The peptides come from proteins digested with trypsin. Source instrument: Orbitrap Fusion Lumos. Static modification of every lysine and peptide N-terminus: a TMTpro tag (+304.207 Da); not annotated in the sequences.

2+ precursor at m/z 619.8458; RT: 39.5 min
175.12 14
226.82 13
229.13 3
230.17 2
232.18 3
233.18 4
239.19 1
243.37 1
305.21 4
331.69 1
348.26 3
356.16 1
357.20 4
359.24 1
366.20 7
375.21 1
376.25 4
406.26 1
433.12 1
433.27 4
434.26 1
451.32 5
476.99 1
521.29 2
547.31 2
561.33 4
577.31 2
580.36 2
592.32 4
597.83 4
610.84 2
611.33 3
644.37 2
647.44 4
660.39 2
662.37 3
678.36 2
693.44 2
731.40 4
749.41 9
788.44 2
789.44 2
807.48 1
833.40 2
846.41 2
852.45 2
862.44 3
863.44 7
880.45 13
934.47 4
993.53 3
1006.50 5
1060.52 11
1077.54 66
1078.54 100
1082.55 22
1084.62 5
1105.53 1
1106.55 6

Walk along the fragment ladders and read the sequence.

Precursor record: m/z 619.8458 | charge 2+ | neutral mass 1237.677 Da.

The y ladder begins at 19.018 (water plus a proton) and is read from the C-terminus:
y1 175.12: +156.10 = R
y3 359.24: +184.12 = possibly A + L/I
y5 577.31: +218.07 = possibly A + M(+15.99), or M + S
y6 678.36: +101.05 = T
y8 863.44: +185.08 = possibly A + N, or G + Q
The whole peptide (MH+) lies 375.24 above the last y ion, matching A with the terminal +304.21

b series, N-terminal residue first, counted from a proton (1.007):
b1 376.25: +375.24 = A with the terminal +304.21
b2 433.27: +57.02 = G
b3 561.33: +128.06 = Q
b4 662.37: +101.04 = T
b5 749.41: +87.04 = S
b6 880.45: +131.04 = M
b7 993.53: +113.08 = L/I
Last b ion to MH+ minus water: 227.14 = possibly A + R, or L/I + N, or Q + V

From b 993.53, y 175.12 and the neutral mass: 71.04 = A

Peptide matched to the spectrum: AGQTSMIAR, computed mass 1237.677 Da. The mass differences alone cannot distinguish L from I.

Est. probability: 0.99
Ion assignments: 175.12: y1, 229.13: y2-NH3, 305.21: tag ion, 348.26: a1, 359.24: y3, 376.25: b1, 433.27: b2, 561.33: b3, 577.31: y5, 610.84: precursor-H2O²⁺, 611.33: precursor-NH3²⁺, 644.37: b4-H2O, 662.37: b4, 678.36: y6, 731.40: b5-H2O, 749.41: b5, 846.41: y8-NH3, 852.45: a6, 862.44: b6-H2O, 863.44: y8, 880.45: b6, 993.53: b7